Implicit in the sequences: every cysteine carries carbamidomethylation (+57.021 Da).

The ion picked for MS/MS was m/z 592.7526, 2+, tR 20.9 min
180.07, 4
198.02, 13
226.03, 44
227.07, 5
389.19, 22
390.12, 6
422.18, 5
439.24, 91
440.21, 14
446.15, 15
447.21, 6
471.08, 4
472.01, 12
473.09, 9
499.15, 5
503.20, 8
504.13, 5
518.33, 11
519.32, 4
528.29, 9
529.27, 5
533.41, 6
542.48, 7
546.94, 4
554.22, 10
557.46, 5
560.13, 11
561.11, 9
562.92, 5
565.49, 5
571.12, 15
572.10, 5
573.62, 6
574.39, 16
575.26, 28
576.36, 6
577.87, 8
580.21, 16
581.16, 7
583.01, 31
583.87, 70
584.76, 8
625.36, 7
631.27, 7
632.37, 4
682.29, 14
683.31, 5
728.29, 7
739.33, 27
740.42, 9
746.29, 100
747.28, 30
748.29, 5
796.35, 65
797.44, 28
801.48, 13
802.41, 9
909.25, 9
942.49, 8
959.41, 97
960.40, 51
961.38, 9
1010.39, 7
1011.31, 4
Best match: QD[Dehydrated]YGGGADYTR [fairly high, 85%]
Monoisotopic mass: 1183.4894 Da | Precursor error: +1.0 ppm | Matched intensity: 72% | From protein: FHA domain-containing protein FhaA (fhaA, P71590) | Neutral mass: 1183.491 Da
What each peak is: 746.29 b8; 959.41 y9; 439.24 y3; 583.87 parent-H2O++; 796.35 y8; 960.40 y9 isotope; 226.03 b2; 747.28 b8 isotope; 797.44 y8 isotope; 739.33 y7; 389.19 b3; 446.15 b4; 682.29 y6; 440.21 y3 isotope; 198.02 a2; 560.13 b6; 554.22 y4; 740.42 y7 isotope; 909.25 b9; 503.20 b5; 631.27 b7; 1010.39 b10; 625.36 y5; 728.29 b8-H2O; 390.12 b3 isotope; 447.21 b4 isotope; 683.31 y6 isotope; 422.18 y3-NH3; 1011.31 b10 isotope; 632.37 b7 isotope

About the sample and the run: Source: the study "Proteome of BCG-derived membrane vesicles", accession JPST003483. This one is from Mycobacterium tuberculosis variant bovis BCG. Conditions of this sample: strain: BCG; material: membrane vesicles; extract: SDS-PAGE in-gel tryptic digest. Proteins were digested with trypsin. For these measurements the instrument was LTQ Orbitrap Velos Pro. Expect fragment mass errors of up to 0.5 m/z.